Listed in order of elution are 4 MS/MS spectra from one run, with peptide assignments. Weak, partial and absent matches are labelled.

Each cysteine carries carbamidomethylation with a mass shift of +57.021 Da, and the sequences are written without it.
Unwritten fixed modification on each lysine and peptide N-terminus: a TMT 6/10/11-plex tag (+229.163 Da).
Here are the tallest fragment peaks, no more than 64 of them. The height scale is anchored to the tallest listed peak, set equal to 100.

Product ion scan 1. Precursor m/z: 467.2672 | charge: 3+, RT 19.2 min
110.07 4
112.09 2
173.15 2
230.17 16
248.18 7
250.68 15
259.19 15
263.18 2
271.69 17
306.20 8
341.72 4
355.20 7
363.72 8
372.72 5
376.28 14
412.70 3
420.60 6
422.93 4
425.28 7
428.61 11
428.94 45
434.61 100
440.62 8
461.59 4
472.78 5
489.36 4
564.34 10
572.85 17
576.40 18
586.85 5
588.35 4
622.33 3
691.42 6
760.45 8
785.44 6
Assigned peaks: immonium R-17 at 112.09, intact tag at 230.17, b2-17^2 at 263.18, b2^2 at 271.69, b3-98^2 at 306.20, b4-98^2 at 363.72, y1 at 376.28, b4^2 at 412.70, parent-98^3 at 434.61, parent-17^3 at 461.59, y2 at 489.36, y3 at 576.40, y4 at 691.42, y5-98 at 760.45
Proposed sequence: RRS[Phospho]DSLK
ID confidence: favoured
Other candidates: RRS[Phospho]DSIK - outside chance

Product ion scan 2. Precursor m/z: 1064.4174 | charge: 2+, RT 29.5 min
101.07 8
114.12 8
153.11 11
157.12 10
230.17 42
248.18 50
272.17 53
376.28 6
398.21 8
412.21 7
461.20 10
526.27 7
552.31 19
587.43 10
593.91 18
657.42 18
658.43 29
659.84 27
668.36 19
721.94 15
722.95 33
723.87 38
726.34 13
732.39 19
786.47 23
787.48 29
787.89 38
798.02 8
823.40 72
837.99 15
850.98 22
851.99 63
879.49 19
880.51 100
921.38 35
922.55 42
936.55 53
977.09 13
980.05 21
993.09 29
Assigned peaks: no assignments
Proposed sequence: unknown

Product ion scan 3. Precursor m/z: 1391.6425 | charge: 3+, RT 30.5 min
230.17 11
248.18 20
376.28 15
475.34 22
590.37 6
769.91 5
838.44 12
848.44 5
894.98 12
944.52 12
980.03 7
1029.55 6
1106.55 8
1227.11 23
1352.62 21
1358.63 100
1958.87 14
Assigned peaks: no assignments
Proposed sequence: no reliable match

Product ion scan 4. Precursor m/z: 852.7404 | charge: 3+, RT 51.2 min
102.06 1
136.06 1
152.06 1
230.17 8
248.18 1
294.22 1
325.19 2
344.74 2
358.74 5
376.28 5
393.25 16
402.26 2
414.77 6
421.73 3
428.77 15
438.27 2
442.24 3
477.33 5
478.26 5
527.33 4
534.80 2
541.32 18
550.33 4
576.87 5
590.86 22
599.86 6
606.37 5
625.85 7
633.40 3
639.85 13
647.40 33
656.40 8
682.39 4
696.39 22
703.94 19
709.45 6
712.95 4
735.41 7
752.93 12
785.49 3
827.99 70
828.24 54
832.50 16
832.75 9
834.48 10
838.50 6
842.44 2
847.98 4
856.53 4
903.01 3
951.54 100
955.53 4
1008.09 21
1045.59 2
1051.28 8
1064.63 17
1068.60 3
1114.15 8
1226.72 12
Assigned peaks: no assignments
Proposed sequence: no reliable match

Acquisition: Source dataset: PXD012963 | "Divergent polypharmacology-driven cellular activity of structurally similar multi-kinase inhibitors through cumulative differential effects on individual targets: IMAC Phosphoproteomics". Material from Homo sapiens was analysed. Recorded for this sample: strain: NCI-H1155; material: cells; health: lung cancer cell line; dose: 1 µM; time: 3 h; extract: IMAC phosphopeptide enrichment; tmt channels: DMSO vehicle, foretinib, cabozantinib (duplicates each). Digestion was done with trypsin. The data come from Q Exactive.